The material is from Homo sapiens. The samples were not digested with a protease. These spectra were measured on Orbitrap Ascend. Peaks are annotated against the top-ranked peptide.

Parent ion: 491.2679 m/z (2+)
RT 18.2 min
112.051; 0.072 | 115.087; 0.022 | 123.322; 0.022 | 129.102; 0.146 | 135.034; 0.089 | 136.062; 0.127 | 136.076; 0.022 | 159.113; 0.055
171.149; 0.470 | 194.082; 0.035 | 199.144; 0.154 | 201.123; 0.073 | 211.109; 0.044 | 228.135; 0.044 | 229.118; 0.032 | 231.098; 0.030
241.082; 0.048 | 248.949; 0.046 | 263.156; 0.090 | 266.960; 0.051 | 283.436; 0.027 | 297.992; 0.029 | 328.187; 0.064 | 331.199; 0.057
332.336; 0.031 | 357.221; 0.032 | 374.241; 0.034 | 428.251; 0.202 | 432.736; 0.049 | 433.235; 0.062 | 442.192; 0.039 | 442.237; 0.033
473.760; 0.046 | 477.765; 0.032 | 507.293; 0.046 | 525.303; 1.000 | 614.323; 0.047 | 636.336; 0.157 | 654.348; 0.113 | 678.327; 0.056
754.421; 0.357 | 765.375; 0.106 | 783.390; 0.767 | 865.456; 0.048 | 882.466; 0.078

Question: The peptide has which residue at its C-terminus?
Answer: Lysine, i.e. K.

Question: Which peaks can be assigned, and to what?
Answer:
331.199: y3+
428.251: y4+
525.303: y5+
263.156: y5++
654.348: y6+
783.390: y7+
882.466: y8+
199.144: b2+
328.187: b3+
129.102: y1-H2O+
507.293: y5-H2O+
636.336: y6-H2O+
765.375: y7-H2O+
171.149: a2+
201.123: internal-VE-CO
211.109: internal-VE-H2O
229.118: internal-VE

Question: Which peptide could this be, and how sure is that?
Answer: VVEEPPPSK
How sure: 99%
Also possible: nothing close

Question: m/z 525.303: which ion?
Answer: Peak at m/z 525.303, assigned y5+: the last 5 residues (PPPSK), charge 1+.

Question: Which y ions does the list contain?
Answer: y3, y4, y5, y6, y7 and y8.